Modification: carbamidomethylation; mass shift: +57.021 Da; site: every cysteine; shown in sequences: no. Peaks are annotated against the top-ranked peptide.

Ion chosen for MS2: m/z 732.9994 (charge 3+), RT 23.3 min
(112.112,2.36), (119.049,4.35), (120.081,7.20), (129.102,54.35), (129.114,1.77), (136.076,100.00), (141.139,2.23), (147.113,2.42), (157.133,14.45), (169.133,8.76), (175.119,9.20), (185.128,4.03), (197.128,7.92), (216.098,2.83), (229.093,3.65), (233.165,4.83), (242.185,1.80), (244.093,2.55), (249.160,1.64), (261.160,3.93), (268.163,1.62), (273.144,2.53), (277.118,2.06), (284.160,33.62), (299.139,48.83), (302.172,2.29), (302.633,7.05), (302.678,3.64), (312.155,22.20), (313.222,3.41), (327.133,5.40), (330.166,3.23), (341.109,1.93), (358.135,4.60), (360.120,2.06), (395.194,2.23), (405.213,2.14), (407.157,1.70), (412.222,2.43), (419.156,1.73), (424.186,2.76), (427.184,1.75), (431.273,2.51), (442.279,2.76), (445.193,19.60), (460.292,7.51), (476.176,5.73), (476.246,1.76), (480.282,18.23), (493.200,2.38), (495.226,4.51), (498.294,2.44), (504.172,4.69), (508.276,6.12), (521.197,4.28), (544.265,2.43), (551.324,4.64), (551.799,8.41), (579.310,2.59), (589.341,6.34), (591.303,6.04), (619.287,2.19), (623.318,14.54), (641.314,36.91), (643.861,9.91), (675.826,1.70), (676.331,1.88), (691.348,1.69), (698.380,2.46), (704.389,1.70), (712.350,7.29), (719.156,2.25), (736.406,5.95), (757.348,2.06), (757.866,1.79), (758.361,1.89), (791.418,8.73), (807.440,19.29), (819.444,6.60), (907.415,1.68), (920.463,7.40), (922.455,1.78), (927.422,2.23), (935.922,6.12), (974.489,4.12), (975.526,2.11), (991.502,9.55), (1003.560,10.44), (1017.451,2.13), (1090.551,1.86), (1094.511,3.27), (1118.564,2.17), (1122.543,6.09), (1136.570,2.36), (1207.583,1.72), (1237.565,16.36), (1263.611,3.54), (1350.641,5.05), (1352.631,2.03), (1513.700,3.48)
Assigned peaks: y1 (175.119) | y3 (431.273) | y4 (591.303) | y5 (704.389) | y6 (791.418) | y7 (920.463) | y8 (991.502) | y9 (1122.543) | y10 (1237.565) | y10++ (619.287) | y11 (1350.641) | y11++ (675.826) | y12 (1513.700) | y12++ (757.348) | y15++ (907.415) | y16++ (935.922) | y17++ (1017.451) | b2 (327.133) | y16-NH3++ (927.422) | a2 (299.139) | internal GGN (229.093) | internal ESL-H2O (312.155) | internal ESL (330.166) | internal GGNE (358.135) | internal NEY (407.157) | internal MAES (419.156) | imm(R) (129.114) | imm(Y) (136.076) | y11++ 13C (676.331)
Assignment: YYGGNEYIDMAESLCQKR (near certain)
Elemental formula: C94H141N25O32S2
Theoretical neutral mass: 2195.9616 Da
Precursor error: +6.7 ppm
Bond coverage: 14 of 17
Precursor neutral mass: 2195.976 Da
Order not fixed by the main ion series: G4-E6, Q16-K17

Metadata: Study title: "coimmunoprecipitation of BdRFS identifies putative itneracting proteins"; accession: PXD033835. The sample was sourced from Brachypodium distachyon. Recorded for this sample: material: leaf; health: healthy; extract: co-immunoprecipitation eluate, in-gel trypsin digest. Digestion was done with trypsin. Data were collected with HCD fragmentation on Q Exactive HF.